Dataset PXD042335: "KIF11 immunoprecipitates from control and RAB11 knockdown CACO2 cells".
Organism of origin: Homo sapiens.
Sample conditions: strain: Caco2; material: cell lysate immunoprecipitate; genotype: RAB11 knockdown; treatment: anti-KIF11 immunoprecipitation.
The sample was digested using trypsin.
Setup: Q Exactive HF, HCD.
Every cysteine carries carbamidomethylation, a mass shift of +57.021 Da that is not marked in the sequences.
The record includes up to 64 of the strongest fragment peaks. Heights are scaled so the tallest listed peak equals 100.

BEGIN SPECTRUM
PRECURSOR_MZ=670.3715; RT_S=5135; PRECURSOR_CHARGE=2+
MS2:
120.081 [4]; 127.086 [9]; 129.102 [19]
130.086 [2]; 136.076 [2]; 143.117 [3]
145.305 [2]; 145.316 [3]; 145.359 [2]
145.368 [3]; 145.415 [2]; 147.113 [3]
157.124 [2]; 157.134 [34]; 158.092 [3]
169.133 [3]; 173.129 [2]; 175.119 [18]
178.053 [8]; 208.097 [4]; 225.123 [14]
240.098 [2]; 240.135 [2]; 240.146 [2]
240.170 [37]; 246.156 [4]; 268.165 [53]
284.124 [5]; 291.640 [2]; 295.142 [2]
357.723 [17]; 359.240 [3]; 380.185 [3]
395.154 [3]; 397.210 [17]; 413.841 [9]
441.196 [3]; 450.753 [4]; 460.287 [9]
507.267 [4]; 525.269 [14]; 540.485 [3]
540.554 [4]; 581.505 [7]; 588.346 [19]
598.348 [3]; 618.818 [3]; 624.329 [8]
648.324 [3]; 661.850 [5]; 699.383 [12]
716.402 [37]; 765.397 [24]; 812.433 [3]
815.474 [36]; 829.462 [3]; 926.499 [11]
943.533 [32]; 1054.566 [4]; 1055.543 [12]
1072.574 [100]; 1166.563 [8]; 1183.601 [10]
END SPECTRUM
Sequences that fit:
* [+26.0157]-IQEQVQQTLAR (85%)
Calculated monoisotopic mass: 1338.7256 Da | Share of listed intensity explained: 65% | Cleavages seen: 9 of 10 | Source protein: Plakophilin-2 (PKP2, Q99959) | Protein's organism: Homo sapiens | Order not fixed by the main ion series: I1-Q2
Marked peaks:
1072.574	y9
268.165	b2
716.402	y6
240.170	a2
815.474	y7
943.533	y8
588.346	y5
175.119	y1
397.210	b3
525.269	b4
699.383	y6-NH3
1055.543	y9-NH3
926.499	y8-NH3
1183.601	y10-NH3
460.287	y4
624.329	b5
246.156	y2
1054.566	y9-H2O
359.240	y3
380.185	b3-NH3
158.092	y1-NH3